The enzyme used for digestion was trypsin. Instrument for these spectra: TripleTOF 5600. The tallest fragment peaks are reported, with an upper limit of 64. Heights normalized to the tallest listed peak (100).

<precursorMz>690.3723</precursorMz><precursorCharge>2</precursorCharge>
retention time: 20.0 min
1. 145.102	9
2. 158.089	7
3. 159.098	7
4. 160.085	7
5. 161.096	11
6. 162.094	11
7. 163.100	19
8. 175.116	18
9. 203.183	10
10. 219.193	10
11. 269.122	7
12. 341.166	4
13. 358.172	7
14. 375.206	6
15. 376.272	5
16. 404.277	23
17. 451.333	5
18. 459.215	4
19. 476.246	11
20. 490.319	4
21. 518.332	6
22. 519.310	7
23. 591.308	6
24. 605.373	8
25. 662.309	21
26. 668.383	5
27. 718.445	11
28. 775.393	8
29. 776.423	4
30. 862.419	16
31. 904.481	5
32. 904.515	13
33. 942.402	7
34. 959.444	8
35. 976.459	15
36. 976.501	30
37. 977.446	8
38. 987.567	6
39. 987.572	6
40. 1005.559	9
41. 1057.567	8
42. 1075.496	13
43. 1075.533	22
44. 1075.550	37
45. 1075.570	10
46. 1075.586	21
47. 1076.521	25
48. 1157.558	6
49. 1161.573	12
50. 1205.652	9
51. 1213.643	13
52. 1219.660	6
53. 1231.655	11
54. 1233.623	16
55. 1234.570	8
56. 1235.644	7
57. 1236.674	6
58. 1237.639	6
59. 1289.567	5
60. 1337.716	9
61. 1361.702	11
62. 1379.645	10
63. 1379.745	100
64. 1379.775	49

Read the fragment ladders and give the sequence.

Precursor at m/z 690.3723 and 2+, hence neutral mass 1378.730 Da.

Starting from water plus a proton (19.018), the y series reads from the C-terminus:
y1 175.116: +156.098 = R
y3 375.206: +200.090 = possibly A + E
y4 476.246: +101.040 = T
y 662.309: +186.063 = possibly W, or A + D, or E + G
y 775.393: +113.084 = L/I
y 862.419: +87.026 = S
y 976.459: +114.040 = N
Last y -> MH+ (whole peptide): 403.28 = V with the terminal +304.21

b series (read from the N-terminus; start 1.007, a proton):
b1 404.277: +403.270 = V with the terminal +304.21
b2 518.332: +114.055 = N
b4 718.445: +200.113 = possibly L/I + S, or T + V
b 904.515: +186.070 = possibly W, or A + D, or E + G
b 1005.559: +101.044 = T
b 1205.652: +200.093 = possibly A + E
From the end of the b ladder to the whole peptide (MH+, less water): 156.07 = R

These steps get as far as (+304.21)-VNSL<gap 186.070>T<gap 200.093>R, leaving the gaps open. Read L as L or I.

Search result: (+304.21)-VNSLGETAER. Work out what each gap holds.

GE accounts for the 186.070 gap (calc. 186.064).
AE accounts for the 200.093 gap (calc. 200.080).
Its calculated mass is 1378.736 Da, and the precursor gives 1378.730.

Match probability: 99%
Assignments: 1379.75 [precursor+]; 404.28 [b1+]; 662.31 [y6+]; 175.12 [y1+]; 862.42 [y8+]; 976.46 [y9+]; 904.52 [b6+]; 476.25 [y4+]; 718.45 [b4+]; 1005.56 [b7+]; 1205.65 [b9+]; 775.39 [y7+]; 959.44 [y9-NH3+]; 358.17 [y3-NH3+]; 375.21 [y3+]; 518.33 [b2+]; 459.22 [y4-NH3+]